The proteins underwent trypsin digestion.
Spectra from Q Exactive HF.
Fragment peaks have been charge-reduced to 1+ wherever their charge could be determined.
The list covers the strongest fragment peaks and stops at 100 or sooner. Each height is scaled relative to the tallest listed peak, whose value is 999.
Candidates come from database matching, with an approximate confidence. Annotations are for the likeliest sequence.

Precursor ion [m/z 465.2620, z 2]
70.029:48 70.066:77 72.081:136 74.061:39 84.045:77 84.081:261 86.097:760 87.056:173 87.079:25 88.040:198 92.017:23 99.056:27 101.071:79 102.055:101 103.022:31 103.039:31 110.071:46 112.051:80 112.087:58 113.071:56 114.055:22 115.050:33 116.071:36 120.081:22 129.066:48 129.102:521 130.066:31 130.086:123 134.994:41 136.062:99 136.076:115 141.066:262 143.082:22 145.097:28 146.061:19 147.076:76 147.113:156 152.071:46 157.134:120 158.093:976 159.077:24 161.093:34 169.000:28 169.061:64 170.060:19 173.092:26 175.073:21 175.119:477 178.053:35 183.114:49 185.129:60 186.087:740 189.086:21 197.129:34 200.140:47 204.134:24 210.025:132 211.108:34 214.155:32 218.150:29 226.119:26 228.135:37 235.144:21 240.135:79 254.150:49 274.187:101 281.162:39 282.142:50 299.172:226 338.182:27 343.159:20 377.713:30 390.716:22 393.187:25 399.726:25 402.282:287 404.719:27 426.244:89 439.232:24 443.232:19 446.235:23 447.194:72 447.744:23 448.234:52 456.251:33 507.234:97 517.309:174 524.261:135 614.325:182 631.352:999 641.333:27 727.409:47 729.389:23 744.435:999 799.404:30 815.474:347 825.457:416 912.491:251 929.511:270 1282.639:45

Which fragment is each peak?
175.119: y1 +R
274.187: y2 +V
402.282: y3 +K
517.309: y4 +D
631.352: y5 +N
744.435: y6 +L
815.474: y7 +A
186.087: b2 +NA
299.172: b3 +L
614.325: y5-NH3
727.409: y6-NH3
399.726: y7-NH3²⁺
169.061: b2-NH3
281.162: b3-H2O
282.142: b3-NH3
87.056: a1
158.093: a2
929.511: parent
157.134: int. AL-CO
185.129: int. AL
200.140: int. LN-CO
228.135: int. LN
343.159: int. LND
72.081: Imm-V
84.081: Imm-K-NH3
86.097: Imm-L/I
88.040: Imm-D
112.087: Imm-R-NH3

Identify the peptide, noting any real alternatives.
NALNDKVR (99%)

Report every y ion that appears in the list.
y1, y2, y3, y4, y5, y6 and y7.

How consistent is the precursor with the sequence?
Calculated m/z: 465.2618; error: +0.5 ppm.

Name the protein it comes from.
26S proteasome regulatory subunit 8 homolog (RPT6, Q01939, Saccharomyces cerevisiae), residues 49 to 56.